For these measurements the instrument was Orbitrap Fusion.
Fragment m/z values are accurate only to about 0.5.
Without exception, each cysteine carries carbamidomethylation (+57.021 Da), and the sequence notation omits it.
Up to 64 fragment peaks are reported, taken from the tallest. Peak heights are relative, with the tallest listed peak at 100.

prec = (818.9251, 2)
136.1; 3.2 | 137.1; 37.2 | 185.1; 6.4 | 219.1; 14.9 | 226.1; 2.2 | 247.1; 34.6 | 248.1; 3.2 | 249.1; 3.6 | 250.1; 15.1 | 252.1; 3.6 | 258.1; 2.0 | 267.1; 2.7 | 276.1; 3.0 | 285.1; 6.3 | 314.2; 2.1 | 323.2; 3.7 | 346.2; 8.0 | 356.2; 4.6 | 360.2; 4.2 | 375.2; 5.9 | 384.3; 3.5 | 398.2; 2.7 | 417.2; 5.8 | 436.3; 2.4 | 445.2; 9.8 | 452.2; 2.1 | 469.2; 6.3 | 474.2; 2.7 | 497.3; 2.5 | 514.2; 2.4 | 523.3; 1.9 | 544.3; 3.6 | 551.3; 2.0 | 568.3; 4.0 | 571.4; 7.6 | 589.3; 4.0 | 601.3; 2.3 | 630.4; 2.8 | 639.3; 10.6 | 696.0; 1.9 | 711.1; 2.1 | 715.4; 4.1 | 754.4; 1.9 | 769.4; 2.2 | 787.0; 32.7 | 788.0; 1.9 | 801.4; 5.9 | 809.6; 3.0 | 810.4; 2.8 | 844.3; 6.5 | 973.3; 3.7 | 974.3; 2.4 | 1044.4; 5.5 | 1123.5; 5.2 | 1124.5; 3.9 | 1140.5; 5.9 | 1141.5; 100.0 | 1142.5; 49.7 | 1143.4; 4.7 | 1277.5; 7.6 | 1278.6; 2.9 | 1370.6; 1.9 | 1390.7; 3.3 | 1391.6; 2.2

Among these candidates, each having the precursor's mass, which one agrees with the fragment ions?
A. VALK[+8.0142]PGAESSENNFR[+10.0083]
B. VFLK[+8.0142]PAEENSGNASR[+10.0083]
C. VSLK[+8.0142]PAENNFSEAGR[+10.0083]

Answer: B
Matched b and y ions per candidate: 3 for A, 17 for B and 4 for C.

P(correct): 99%
Labelled peaks: y11+ at 1141.5 | y11+ isotope at 1142.5 | b2+ at 247.1 | a2+ at 219.1 | y12++ at 639.3 | y8+ at 844.3 | y1+ at 185.1 | y10+ at 1044.4 | b3+ at 360.2 | y7+ at 715.4 | y9+ at 973.3 | y13+ at 1390.7 | y9+ isotope at 974.3 | y5+ at 514.2 | y6+ at 601.3 | y13+ isotope at 1391.6 | y14++ at 769.4